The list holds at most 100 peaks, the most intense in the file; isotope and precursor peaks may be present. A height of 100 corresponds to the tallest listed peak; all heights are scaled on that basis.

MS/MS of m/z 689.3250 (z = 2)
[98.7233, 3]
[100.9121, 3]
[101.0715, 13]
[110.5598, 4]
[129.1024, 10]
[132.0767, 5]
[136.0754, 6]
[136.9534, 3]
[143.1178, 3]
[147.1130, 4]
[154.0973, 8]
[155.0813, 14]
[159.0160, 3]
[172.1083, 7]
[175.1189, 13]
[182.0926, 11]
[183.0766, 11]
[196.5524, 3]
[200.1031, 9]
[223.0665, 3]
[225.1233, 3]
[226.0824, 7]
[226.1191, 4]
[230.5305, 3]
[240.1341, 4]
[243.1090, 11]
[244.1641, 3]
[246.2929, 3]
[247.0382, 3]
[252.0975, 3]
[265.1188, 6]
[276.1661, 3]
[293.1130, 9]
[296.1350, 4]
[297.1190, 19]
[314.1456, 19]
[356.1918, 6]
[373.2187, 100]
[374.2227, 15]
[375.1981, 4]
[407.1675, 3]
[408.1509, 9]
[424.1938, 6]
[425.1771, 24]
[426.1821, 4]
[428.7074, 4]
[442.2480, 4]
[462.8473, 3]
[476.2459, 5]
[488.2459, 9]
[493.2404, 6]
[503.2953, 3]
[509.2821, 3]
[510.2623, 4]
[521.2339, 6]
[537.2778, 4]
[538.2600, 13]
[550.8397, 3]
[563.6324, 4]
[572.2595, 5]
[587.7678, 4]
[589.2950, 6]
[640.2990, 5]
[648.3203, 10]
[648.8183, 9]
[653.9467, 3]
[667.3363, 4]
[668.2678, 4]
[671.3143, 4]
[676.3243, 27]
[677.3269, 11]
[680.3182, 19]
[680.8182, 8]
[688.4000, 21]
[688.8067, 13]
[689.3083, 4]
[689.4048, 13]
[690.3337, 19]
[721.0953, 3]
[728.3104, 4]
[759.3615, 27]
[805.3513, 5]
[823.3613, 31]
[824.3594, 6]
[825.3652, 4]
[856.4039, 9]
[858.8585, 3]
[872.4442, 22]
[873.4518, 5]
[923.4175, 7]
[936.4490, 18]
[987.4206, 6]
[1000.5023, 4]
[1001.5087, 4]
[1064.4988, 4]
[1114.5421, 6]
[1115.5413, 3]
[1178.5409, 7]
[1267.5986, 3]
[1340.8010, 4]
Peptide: QANQLM[+15.9949]STDPTR
Assignment confidence: very high
Mass error: +0.0 ppm
Matched intensity: 61%
Backbone bonds with an ion: 10 of 11
Species: Sparus aurata
Order not fixed by the main ion series: Q1-A2
What each peak is: 175.1189 y(1), 276.1661 y(2), 373.2187 y(3), 488.2459 y(4), 589.2950 y(5), 676.3243 y(6), 823.3613 y(7), 936.4490 y(8), 1064.4988 y(9), 1178.5409 y(10), 200.1031 b(2), 314.1456 b(3), 356.1918 y(3)-NH3, 759.3615 y(7)-CH4SO, 805.3513 y(7)-H2O, 872.4442 y(8)-CH4SO, 1000.5023 y(9)-CH4SO, 1114.5421 y(10)-CH4SO, 182.0926 b(2)-H2O, 183.0766 b(2)-NH3, 296.1350 b(3)-H2O, 297.1190 b(3)-NH3, 424.1938 b(4)-H2O, 425.1771 b(4)-NH3, 537.2778 b(5)-H2O, 538.2600 b(5)-NH3, 987.4206 b(9)-H2O, 101.0715 a(1), 172.1083 a(2), 680.3182 p-H2O++, 243.1090 int. NQ, 374.2227 y(3) isotope, 426.1821 b(4)-NH3 isotope, 677.3269 y(6) isotope, 680.8182 p-H2O++ isotope, 824.3594 y(7) isotope, 825.3652 y(7) 2nd isotope, 873.4518 y(8)-CH4SO isotope, 1001.5087 y(9)-CH4SO isotope, 1115.5413 y(10)-CH4SO isotope

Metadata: Taxonomy: Sparus aurata. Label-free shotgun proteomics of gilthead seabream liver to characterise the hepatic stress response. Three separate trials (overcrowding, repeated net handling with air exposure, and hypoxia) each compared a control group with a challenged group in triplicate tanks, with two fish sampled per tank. Liver proteins extracted in urea/thiourea/CHAPS, cleaned up, SP3 digestion with Trypsin/LysC; 500 ng peptides on nanoLC (50 cm C18 EASY-Spray) coupled to Q Exactive, positive-mode DDA top-10 HCD, label-free. The protease used was trypsin. The instrument in this experiment was Q Exactive.